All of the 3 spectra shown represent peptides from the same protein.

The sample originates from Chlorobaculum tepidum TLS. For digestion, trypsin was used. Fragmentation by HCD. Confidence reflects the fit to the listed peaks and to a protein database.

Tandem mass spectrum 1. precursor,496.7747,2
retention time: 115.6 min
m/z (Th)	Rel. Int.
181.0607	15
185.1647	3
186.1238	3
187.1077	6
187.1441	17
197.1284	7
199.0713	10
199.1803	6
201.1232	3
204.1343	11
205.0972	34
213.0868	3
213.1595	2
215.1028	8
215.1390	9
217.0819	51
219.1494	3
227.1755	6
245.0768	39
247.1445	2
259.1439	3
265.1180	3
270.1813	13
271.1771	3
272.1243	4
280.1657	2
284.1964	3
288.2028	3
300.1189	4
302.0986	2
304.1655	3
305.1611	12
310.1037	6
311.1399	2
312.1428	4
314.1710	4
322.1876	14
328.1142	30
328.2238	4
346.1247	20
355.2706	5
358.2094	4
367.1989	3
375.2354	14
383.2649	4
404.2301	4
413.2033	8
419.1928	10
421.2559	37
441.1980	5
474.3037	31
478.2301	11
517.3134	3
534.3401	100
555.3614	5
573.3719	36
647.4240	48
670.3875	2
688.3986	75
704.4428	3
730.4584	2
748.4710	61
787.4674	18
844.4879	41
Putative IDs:
1. DETIIVFR (near certain, 99%)
Identified fragments:
ion	m/z
y2	322.1876
y3	421.2559
y4	534.3401
y5	647.4240
y6	748.4710
b2	245.0768
b3	346.1247
y2-17	305.1611
y3-17	404.2301
y4-17	517.3134
y6-18	730.4584
b3-18	328.1142
b4-18	441.1980
a2	217.0819
internal IV-28	185.1647
internal TI-28	187.1441
internal TI-18	197.1284
internal II-28	199.1803
internal IV	213.1595
internal TI	215.1390
internal VF-28	219.1494
internal II	227.1755
internal VF	247.1445
internal TII	328.2238
Likely co-fragmented peptide: FGVDVVSIR [z=2] - b2 205.0972, y2 288.2028, b3 304.1655, y3 375.2354, b4 419.1928, y4 474.3037, y5 573.3719, y6 688.3986, y7 787.4674, y8 844.4879

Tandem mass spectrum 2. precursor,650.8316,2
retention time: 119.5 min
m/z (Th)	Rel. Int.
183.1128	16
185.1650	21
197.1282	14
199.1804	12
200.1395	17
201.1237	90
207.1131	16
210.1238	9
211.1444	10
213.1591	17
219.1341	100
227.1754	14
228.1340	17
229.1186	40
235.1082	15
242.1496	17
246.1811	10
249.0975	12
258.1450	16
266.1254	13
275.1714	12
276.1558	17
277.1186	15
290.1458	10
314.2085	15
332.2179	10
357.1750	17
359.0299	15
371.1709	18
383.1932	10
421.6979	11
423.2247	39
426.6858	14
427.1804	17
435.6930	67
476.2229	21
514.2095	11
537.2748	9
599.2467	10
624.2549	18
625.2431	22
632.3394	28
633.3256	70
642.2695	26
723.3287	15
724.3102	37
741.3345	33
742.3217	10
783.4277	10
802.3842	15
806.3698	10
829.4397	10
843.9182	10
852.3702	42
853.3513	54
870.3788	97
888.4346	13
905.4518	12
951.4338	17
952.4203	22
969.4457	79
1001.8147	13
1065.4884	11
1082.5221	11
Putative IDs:
1. QHM(ox)TQVEVLSL (near certain, 99%)
Identified fragments:
ion	m/z
y2	219.1341
y3	332.2179
b2	266.1254
b4	514.2095
b5	642.2695
b6	741.3345
b6^2+	371.1709
b7	870.3788
b7^2+	435.6930
b8	969.4457
b9	1082.5221
y2-18	201.1237
y3-18	314.2085
b2-17	249.0975
b5-18	624.2549
b5-17	625.2431
b6-18	723.3287
b6-17	724.3102
b7-18	852.3702
b7-17	853.3513
b7-18^2+	426.6858
b7-17^2+	427.1804
b8-64	905.4518
b8-18	951.4338
b8-17	952.4203
b8-18^2+	476.2229
internal VL-28	185.1650
internal QV-28	200.1395
internal VL	213.1591
internal QV	228.1340
internal VE	229.1186
internal QVE	357.1750

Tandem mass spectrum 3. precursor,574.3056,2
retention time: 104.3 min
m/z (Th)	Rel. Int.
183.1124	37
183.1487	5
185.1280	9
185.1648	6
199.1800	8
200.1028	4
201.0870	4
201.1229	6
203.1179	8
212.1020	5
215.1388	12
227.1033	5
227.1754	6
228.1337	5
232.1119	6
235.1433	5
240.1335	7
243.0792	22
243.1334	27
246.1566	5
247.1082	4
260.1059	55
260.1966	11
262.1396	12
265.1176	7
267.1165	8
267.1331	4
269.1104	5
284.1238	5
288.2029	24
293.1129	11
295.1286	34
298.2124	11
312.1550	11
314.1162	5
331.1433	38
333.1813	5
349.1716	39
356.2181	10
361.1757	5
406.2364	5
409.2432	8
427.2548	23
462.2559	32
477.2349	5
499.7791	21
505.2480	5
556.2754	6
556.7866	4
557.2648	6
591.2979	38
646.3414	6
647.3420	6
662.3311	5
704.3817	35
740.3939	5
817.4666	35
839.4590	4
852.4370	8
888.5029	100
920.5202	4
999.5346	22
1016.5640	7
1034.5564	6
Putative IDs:
1. MQALIEISDK (near certain, 99%)
Identified fragments:
ion	m/z
y2	262.1396
y3	349.1716
y4	462.2559
y5	591.2979
y6	704.3817
y7	817.4666
y8	888.5029
y9	1016.5640
b2	260.1059
b3	331.1433
y9-17	999.5346
y9-18^2+	499.7791
b2-17	243.0792
b3-17	314.1162
a2	232.1119
internal IS-18	183.1124
internal AL	185.1280
internal LI-28	199.1800
internal QA	200.1028
internal IS	201.1229
internal IE-28	215.1388
internal LI	227.1754
internal IE	243.1334
internal ALI	298.2124
internal LIE	356.2181
internal ALIE	427.2548

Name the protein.
Large ribosomal subunit protein bL21 (rplU, Q8KCB8).

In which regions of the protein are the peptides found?
MQALIEISDK (1-10), DETIIVFR (63-70), QHMTQVEVLSL (85-95).

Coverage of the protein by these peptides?
Sequence coverage: 29/95 residues, 31%.